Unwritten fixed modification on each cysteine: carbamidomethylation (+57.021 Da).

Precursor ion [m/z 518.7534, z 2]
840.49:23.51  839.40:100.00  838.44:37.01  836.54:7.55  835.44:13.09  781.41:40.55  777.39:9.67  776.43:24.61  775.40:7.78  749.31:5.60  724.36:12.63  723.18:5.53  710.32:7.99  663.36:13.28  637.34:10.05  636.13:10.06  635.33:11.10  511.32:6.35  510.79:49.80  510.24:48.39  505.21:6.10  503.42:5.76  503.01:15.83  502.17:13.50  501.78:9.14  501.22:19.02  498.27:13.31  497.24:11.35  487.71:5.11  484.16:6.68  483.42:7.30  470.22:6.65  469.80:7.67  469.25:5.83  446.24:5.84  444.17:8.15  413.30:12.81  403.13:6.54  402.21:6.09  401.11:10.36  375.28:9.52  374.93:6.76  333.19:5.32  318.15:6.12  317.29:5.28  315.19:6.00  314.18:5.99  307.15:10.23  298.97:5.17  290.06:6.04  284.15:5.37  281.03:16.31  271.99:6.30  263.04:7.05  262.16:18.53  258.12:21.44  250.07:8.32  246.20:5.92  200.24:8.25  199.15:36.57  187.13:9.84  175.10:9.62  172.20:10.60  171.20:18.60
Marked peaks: precursor-H2O 2+ (510.24), y7 (838.44), b2 (199.15), a2 (171.20), y2 (262.16), b5-NH3 (498.27), b5-H2O (497.24), b4 (401.11), y1 (175.10), b7 (775.40), y4-NH3 (505.21), b3 (314.18), y8 2+ (469.25)
Assignment: VVDSNPYSR
Confidence: almost certain
Alternatives: none in contention
Modified residues: none
Formula: C44H69N13O16
Error: -6.0 ppm
Intensity explained: 26%
Protein's organism: Prymnesium parvum
Precursor neutral mass: 1035.492 Da
Stretches of unproven order: N5-Y7

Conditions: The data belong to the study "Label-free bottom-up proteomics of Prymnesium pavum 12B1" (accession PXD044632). The biological source of the sample is Prymnesium parvum. Sample conditions: strain: 12B1; material: lyophilized cell pellet; extract: tryptic peptides (urea/SDS lysate). enzyme=trypsin. Which instrument and fragmentation? Orbitrap Fusion and CID. The fragment scans are low resolution (about ±0.5 m/z).